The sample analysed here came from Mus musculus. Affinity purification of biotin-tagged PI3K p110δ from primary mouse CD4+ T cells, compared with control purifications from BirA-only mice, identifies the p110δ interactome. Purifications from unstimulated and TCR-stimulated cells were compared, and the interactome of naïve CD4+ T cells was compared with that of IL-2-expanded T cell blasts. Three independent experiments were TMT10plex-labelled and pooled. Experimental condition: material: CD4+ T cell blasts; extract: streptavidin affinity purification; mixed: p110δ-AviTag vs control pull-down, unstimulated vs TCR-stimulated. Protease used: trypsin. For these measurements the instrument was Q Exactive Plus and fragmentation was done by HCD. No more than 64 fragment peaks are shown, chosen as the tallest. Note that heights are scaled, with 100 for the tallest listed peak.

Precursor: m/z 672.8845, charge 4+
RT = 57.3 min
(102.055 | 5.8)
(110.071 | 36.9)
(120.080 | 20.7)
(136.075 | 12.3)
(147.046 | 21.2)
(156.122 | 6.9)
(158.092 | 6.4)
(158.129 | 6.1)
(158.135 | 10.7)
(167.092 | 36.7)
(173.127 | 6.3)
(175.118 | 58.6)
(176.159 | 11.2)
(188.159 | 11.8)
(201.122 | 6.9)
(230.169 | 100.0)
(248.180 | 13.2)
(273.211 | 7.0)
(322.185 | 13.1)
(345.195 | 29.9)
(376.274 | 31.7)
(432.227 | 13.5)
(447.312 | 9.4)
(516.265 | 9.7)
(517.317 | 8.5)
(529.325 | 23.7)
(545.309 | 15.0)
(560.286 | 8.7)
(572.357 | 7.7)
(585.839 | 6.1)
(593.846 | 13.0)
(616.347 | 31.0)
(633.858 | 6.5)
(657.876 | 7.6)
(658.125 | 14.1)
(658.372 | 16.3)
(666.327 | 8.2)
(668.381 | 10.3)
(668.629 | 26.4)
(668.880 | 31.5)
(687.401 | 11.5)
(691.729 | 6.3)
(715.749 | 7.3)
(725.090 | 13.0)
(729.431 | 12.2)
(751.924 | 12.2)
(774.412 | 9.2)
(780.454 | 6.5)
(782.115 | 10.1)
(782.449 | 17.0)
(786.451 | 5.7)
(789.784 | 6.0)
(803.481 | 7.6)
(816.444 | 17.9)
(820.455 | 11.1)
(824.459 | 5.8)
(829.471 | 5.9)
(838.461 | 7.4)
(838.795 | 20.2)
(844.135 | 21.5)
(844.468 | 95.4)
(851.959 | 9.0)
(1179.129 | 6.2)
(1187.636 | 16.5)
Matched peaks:
* 175.12 = y(1) +R
* 322.19 = y(2) +F
* 516.27 = y(3) +H[+57.0215]
* 529.33 = y(6)^2 +ALK[+229.1629]
* 593.85 = y(7)^2 +E
* 658.37 = y(8)^2 +E
* 691.73 = y(13)^3
* 782.12 = y(16)^3 +SLA
* 345.20 = b(1) +[+229.1629]-D
* 432.23 = b(2) +S
* 545.31 = b(3) +L
* 616.35 = b(4) +A
* 729.43 = b(5) +L
* 786.45 = b(6) +G
* 572.36 = b(7)^2 +K[+229.1629]
* 687.40 = b(9)^2 +TE
* 751.92 = b(10)^2 +E
* 816.44 = b(11)^2 +E
* 851.96 = b(12)^2 +A
* 725.09 = b(14)^3 +LK[+229.1629]
* 789.78 = b(15)^3 +H[+57.0215]
* 158.09 = y(1)-NH3
* 517.32 = a(3)
* 668.38 = p-H2O^4
* 668.63 = p-NH3^4
* 173.13 = SL-CO internal
* 201.12 = SL internal
* 102.06 = imm E
* 110.07 = imm H
* 120.08 = imm F
* 230.17 = whole tag
* 668.88 = p-NH3^4 iso1
* 782.45 = y(16)^3 iso1
Ranked matches:
* [+229.1629]-DSLALGK[+229.1629]TEEEALK[+229.1629]H[+57.0215]FR 0.90
PTMs: a TMT 6/10/11-plex tag on the N-terminus, a TMT 6/10/11-plex tag on K7, a TMT 6/10/11-plex tag on K14 and carbamidomethylation on H15; Calculated monoisotopic mass: 2687.5215 Da; Error: -4.7 ppm; Explained intensity: 58%; Bonds covered: 14 of 16; Residues whose order the peaks leave open: T8-E9, L13-K14